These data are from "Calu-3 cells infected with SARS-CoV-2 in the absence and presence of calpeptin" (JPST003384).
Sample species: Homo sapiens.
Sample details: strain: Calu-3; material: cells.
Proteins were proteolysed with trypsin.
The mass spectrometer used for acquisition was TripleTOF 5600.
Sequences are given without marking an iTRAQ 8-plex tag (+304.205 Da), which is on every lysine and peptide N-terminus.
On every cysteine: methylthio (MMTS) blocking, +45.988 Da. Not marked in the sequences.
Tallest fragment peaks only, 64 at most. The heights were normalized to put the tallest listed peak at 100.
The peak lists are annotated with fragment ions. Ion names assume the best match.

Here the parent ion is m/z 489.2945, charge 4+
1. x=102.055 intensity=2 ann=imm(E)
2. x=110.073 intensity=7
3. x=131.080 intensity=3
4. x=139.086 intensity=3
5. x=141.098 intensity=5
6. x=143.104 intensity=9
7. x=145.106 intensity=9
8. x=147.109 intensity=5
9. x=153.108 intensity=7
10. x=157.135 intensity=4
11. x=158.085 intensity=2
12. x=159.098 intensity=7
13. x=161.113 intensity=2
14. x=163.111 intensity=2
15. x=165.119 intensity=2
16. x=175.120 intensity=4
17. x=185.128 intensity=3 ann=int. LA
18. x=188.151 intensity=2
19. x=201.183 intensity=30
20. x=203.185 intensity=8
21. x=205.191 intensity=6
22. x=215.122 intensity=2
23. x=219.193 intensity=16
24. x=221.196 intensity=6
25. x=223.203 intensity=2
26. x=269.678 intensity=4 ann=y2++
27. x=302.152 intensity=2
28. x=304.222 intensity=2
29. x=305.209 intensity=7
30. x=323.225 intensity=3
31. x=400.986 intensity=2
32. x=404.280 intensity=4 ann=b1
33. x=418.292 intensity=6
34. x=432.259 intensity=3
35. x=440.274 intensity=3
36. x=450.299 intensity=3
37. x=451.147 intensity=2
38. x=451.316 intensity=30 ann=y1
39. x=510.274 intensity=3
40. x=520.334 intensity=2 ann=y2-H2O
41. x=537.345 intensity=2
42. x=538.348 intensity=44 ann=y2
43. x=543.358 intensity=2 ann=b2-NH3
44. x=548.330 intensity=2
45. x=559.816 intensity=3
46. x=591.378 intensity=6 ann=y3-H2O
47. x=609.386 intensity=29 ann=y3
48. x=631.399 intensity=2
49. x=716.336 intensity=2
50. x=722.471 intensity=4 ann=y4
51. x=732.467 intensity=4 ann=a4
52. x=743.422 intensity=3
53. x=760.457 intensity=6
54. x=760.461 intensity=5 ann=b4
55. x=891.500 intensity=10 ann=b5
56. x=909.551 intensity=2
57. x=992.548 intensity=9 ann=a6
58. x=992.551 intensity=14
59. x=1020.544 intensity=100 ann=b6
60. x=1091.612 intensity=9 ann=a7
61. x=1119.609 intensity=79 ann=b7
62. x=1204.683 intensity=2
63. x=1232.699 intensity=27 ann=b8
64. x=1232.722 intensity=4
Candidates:
  VRAEMEVLLASK, very strong
Modified residues: only the fixed ones
Theoretical neutral mass: 1953.1542 Da
Matched intensity: 63%
Bond coverage: 9 of 11
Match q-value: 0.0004
Taxon: Homo sapiens